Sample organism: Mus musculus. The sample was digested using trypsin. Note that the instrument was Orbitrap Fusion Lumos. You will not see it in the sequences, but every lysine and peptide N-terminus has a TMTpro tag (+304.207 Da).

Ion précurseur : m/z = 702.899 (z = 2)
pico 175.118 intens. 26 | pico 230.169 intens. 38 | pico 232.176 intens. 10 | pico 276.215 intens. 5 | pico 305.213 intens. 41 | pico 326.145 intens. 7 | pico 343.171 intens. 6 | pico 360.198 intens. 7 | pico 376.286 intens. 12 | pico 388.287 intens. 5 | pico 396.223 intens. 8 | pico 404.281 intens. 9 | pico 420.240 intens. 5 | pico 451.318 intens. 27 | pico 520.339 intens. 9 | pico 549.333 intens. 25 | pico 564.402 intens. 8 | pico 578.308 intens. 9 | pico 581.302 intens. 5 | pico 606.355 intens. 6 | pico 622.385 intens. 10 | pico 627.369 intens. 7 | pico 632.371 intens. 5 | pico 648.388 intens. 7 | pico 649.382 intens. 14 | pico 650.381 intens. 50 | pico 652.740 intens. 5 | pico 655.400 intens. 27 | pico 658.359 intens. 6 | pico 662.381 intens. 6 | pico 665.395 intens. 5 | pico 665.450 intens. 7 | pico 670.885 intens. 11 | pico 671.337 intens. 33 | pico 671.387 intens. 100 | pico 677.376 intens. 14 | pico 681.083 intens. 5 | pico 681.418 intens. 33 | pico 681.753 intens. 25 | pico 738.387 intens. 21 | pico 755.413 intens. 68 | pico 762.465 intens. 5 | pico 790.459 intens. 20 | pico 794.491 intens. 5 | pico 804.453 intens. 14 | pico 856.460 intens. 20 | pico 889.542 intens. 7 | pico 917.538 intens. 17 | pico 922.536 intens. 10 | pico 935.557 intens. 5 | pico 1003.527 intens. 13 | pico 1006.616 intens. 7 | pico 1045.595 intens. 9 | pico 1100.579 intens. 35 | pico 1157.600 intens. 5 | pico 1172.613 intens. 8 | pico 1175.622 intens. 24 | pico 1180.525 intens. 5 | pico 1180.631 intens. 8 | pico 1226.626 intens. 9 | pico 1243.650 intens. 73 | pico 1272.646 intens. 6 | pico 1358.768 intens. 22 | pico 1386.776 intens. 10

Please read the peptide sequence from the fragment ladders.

The precursor's neutral mass is 1403.783 Da, given m/z 702.899 and charge 2+.

Starting from water plus a proton (19.018), the y series reads from the C-terminus:
y1 175.118: +156.100 = R
y3 360.198: +185.080 = a mass that would fit A + N, or G + Q
y ion 658.359: +298.161 = a gap, left open
y ion 755.413: +97.054 = P
y ion 856.460: +101.047 = T
y ion 1003.527: +147.067 = F
Subtracting the last y ion from MH+: 401.26 = P with the terminal +304.21

b-ion series, N-terminus onward, starting at 1.007 (a proton):
b2 549.333: +548.326 = a mass that would fit F + P, or L/I + M, after taking off the terminal +304.21
b3 650.381: +101.048 = T
b5 804.453: +154.072 = a mass that would fit G + P
b6 917.538: +113.085 = L/I
b7 1045.595: +128.057 = Q
Subtract the last b ion from the whole peptide (MH+, less water): 341.19 = a gap, left open

From b 804.453, y 658.359 and the neutral mass: 57.01 = G

Partial sequence: PFTPGLQ<gap 185.080>R. L = Leu or Ile.

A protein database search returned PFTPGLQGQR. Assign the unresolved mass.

185.080: GQ, 185.080 by calculation
Its calculated mass is 1403.785 Da, and the precursor gives 1403.783.

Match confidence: secure, 99%
Fragment matches:
175.12 → y1
305.21 → intact tag
343.17 → y3-NH3
360.20 → y3
396.22 → internal PGLQ
549.33 → b2
581.30 → internal PGLQGQ
622.39 → a3
632.37 → b3-H2O
650.38 → b3
658.36 → y6
738.39 → y7-NH3
755.41 → y7
804.45 → b5
856.46 → y8
889.54 → a6
917.54 → b6
1003.53 → y9
1045.60 → b7